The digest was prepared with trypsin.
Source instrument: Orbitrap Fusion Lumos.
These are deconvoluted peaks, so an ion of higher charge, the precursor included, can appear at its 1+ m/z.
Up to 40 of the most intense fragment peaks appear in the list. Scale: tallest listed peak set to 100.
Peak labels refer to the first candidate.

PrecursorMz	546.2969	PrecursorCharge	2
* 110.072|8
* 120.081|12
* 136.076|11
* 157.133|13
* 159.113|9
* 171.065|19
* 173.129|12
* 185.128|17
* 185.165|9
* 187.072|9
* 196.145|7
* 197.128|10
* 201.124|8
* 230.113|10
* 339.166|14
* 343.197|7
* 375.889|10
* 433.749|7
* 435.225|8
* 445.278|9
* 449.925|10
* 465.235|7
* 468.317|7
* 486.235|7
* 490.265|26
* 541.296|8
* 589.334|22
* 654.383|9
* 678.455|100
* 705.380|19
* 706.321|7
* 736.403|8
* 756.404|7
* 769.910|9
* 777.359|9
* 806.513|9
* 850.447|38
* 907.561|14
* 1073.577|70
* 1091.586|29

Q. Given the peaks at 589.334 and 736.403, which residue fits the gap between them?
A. The step is 147.069; phenylalanine (F) has residue mass 147.068 and matches it.

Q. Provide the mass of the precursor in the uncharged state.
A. 1090.579 Da, where the mass equals 2 times (m/z − 1.00728).

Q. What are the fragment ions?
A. 185.128 is y1 | 343.197 is y3 | 490.265 is y4 | 589.334 is y5 | 736.403 is y6 | 850.447 is b7 | 339.166 is b3-NH3 | 486.235 is b4-NH3 | 1091.586 is precursor | 120.081 is imm. F

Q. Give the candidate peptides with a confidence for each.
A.
1. QLNFVFTGR[+10.0083], high

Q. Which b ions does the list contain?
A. b7.

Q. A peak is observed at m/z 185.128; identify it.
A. What appears at m/z 185.128 is y1, namely the last residue (R), charge 1+.

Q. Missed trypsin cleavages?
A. None were missed.